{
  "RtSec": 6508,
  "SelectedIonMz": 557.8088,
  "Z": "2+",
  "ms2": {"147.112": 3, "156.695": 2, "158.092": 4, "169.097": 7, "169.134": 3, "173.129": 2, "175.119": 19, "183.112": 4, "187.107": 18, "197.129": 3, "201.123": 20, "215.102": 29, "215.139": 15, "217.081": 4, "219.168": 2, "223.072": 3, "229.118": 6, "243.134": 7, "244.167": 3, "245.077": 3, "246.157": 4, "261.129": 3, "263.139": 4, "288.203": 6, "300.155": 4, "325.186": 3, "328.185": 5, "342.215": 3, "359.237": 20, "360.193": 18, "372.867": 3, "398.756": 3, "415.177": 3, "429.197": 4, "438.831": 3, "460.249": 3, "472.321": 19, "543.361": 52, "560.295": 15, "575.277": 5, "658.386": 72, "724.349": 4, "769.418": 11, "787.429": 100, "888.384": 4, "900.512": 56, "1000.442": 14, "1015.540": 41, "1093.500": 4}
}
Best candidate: VDIDEAIIAR
ID confidence: 0.80
Next best: VDIEDAIIAR (confidence 0.20)
Neutral mass: 1113.603 Da
Marked peaks (top candidate): 175.12 y1 | 246.16 y2 | 359.24 y3 | 472.32 y4 | 543.36 y5 | 787.43 y7 | 900.51 y8 | 1015.54 y9 | 215.10 b2 | 328.19 b3 | 158.09 y1-NH3 | 342.22 y3-NH3 | 769.42 y7-H2O | 187.11 a2 | 201.12 DI-CO internal | 217.08 DE-CO internal | 229.12 DI internal | 245.08 DE internal | 429.20 IDEA internal

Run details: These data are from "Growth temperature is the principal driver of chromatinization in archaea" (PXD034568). Anaerobic 10-day cultures pelleted; PreOmics iST kit lysis, sonication, Trypsin/LysC digestion; 100 µg loaded. Label-free DDA on Q Exactive with nano- or micro-flow C18 LC, positive mode, HCD top-12/top-10. Sample conditions: organism: Methanomassiliicoccus luminyensis; strain: DSM 25720; material: cells; extract: whole cell extract; time: 10 days growth. enzyme=trypsin. Fragment spectra were generated by HCD and measured on Q Exactive.